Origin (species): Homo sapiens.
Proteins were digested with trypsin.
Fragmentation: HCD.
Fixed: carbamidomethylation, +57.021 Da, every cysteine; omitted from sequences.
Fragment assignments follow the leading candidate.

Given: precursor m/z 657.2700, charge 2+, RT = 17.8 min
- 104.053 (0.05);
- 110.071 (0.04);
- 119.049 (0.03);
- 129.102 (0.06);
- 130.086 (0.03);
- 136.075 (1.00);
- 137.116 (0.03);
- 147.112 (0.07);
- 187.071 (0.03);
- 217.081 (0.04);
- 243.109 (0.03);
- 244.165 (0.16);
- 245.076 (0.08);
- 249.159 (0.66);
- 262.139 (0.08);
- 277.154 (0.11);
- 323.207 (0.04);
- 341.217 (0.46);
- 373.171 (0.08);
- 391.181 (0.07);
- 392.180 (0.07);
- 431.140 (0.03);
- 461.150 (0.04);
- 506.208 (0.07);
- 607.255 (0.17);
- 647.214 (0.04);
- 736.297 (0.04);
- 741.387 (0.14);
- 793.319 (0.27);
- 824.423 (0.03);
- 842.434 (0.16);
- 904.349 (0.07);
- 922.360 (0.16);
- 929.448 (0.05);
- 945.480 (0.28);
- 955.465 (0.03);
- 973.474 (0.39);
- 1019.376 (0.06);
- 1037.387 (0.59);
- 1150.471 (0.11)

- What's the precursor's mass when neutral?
  1312.525 Da, obtained as 2 × (m/z − 1.00728).

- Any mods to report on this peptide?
  Negative.

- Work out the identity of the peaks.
  147.11: y1 +K
262.14: y2 +D
391.18: y3 +E
506.21: y4 +D
607.26: y5 +T
736.30: y6 +E
793.32: y7 +G
922.36: y8 +E
1037.39: y9 +D
1150.47: y10 +L
277.15: b2 +YL
392.18: b3 +D
129.10: y1-H2O
130.09: y1-NH3
373.17: y3-H2O
904.35: y8-H2O
1019.38: y9-H2O
249.16: a2
187.07: int. EG
217.08: int. TD
245.08: int. DE
431.14: int. DEGE
461.15: int. TDED
136.08: Y immonium

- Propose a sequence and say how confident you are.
    YLDEGETDEDK: 0.99

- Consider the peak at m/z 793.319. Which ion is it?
  What appears at m/z 793.319 is y7, namely the last 7 residues (GETDEDK), charge 1+.

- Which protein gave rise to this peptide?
  N(6)-adenosine-methyltransferase non-catalytic subunit METTL14 (METTL14, Q9HCE5), residues 66 to 76.

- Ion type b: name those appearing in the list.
  b2 and b3.